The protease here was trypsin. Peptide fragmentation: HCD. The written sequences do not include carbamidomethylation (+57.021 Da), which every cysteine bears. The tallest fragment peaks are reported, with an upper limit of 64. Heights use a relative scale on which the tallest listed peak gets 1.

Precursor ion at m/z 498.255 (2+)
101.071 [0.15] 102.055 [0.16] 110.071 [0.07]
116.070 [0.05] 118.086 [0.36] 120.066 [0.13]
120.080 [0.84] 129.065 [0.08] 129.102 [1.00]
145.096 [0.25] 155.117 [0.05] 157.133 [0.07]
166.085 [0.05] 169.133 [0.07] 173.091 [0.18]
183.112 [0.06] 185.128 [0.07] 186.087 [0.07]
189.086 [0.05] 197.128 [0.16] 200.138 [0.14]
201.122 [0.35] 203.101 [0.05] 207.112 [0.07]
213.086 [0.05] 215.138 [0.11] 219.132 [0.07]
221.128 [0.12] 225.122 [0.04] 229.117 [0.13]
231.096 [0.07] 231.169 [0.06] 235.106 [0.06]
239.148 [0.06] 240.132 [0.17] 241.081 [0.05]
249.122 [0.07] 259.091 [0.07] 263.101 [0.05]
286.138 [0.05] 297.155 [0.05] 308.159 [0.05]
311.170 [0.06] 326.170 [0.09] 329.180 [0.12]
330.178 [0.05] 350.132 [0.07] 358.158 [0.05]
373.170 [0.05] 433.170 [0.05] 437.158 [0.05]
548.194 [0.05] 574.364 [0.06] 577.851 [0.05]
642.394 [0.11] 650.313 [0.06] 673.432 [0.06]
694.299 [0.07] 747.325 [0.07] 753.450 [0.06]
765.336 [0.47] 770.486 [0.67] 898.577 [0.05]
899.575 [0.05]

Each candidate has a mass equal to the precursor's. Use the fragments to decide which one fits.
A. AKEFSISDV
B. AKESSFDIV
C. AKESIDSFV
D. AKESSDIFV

B

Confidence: 98%
Identified fragments:
y1: 118.09
y2: 231.17
b2: 200.14
b3: 329.18
b6: 650.31
b7: 765.34
b2-NH3: 183.11
b3-H2O: 311.17
b7-H2O: 747.33
internal-SFD: 350.13
immonium E: 102.06
immonium F: 120.08